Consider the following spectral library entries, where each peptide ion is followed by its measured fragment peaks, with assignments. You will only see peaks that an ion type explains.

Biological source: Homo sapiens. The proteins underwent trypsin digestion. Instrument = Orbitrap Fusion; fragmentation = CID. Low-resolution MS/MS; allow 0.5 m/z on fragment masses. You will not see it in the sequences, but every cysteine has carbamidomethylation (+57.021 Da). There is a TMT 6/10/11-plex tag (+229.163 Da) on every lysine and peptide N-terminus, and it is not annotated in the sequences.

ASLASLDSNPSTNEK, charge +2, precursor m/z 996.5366
[376.26, 10] (y1)
[388.33, 13] (b2)
[473.34, 9] (a3)
[501.36, 19] (b3)
[572.43, 23] (b4)
[619.41, 7] (y3)
[659.38, 16] (b5)
[720.45, 11] (y4)
[754.59, 13] (b6-H2O)
[772.50, 13] (b6)
[807.41, 7] (y5)
[869.54, 6] (b7-H2O)
[886.53, 12] (y6-H2O)
[887.55, 100] (b7)
[888.57, 27] (b7 13C)
[904.50, 81] (y6)
[905.47, 17] (y6 13C)
[974.54, 19] (b8)
[975.42, 12] (b8 13C)
[987.83, 22] (prec-H2O++)
[1018.63, 10] (y7)
[1070.56, 9] (b9-H2O)
[1088.62, 57] (b9)
[1089.62, 19] (b9 13C)
[1105.58, 84] (y8)
[1106.65, 21] (y8 13C)
[1185.64, 5] (b10)
[1220.66, 25] (y9)
[1221.57, 6] (y9 13C)
[1333.69, 18] (y10)
[1334.66, 6] (y10 13C)
[1420.80, 32] (y11)
[1487.92, 6] (b13)
[1491.80, 11] (y12)
[1492.94, 6] (y12 13C)
[1604.87, 7] (y13)
[1616.91, 11] (b14)
[1617.88, 5] (b14 13C)
[1691.84, 10] (y14)
How sure: 99%